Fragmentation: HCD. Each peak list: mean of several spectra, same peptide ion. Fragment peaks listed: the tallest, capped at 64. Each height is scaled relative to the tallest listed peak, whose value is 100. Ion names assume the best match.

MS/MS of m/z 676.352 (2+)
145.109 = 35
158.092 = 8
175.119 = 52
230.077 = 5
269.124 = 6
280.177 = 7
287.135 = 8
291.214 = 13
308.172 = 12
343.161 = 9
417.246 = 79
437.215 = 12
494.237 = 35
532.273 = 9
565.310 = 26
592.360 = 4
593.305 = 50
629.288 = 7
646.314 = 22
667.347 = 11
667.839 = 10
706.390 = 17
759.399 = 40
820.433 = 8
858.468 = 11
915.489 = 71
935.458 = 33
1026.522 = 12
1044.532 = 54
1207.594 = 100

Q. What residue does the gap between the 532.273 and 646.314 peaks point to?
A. With a residue mass of 114.043, asparagine (N) matches the gap of 114.041.

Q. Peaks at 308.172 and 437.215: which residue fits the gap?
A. The spacing comes out at 129.043. That corresponds to glutamate (E), residue mass 129.043.

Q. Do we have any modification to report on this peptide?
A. Yes, it bears an iTRAQ 4-plex tag on the N-terminus.

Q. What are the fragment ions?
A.
175.119	y1 +R
417.246	y3 +IE
532.273	y4 +D
646.314	y5 +N
759.399	y6 +L
858.468	y7 +V
915.489	y8 +G
1044.532	y9 +E
308.172	b1 +[iTRAQ4plex]-Y
437.215	b2 +E
494.237	b3 +G
593.305	b4 +V
706.390	b5 +L
820.433	b6 +N
935.458	b7 +D
158.092	y1-NH3
287.135	y2-NH3
629.288	y5-NH3
1026.522	y9-H2O
280.177	a1
565.310	a4
667.347	prec-H2O²⁺
667.839	prec-NH3²⁺
230.077	ND internal
343.161	LND internal
145.109	cleaved tag

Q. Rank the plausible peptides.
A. [iTRAQ4plex]-YEGVLNDIER - 99%

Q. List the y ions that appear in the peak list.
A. y1, y3, y4, y5, y6, y7, y8 and y9.

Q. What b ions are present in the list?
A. b1, b2, b3, b4, b5, b6 and b7.

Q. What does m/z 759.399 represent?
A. The peak at m/z 759.399 is the ion y6, which here means the last 6 residues (LNDIER), charge 1+.